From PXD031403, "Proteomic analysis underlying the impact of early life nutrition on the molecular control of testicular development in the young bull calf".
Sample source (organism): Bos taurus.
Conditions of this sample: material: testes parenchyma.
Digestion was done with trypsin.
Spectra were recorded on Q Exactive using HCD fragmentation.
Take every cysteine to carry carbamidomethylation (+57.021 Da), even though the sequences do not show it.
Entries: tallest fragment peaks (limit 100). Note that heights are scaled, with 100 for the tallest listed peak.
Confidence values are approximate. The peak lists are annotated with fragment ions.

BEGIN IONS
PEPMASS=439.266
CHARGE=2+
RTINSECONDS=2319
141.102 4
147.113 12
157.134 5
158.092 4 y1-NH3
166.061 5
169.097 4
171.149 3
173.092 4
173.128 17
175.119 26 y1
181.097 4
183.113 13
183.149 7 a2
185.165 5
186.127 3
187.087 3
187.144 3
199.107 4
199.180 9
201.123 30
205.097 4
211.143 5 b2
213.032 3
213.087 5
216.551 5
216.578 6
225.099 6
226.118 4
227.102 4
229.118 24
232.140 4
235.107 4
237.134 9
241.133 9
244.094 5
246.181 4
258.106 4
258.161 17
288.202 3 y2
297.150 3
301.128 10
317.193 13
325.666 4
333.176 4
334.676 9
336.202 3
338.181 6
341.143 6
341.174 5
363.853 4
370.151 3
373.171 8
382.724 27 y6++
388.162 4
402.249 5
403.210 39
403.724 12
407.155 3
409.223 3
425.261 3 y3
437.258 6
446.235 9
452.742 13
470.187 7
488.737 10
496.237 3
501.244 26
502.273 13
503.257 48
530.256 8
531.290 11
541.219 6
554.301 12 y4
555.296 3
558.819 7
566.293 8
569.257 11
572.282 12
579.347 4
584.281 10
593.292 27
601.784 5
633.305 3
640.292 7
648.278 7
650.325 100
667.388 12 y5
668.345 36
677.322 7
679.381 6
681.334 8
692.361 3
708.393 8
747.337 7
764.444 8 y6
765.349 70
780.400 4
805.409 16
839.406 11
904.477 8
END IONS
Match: LPLEHLR - 0.90
Modifications: none | Share of listed intensity explained: 10% | Cleavages seen: 6 of 6 | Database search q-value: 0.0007 | Organism: Bos taurus
Another precursor seems to contribute: VPDQEALVVHHENIR (4+), giving y3 = 402.249, y4 = 531.290, b5 = 569.257, b6 = 640.292, y5 = 668.345, y6 = 805.409, y7 = 904.477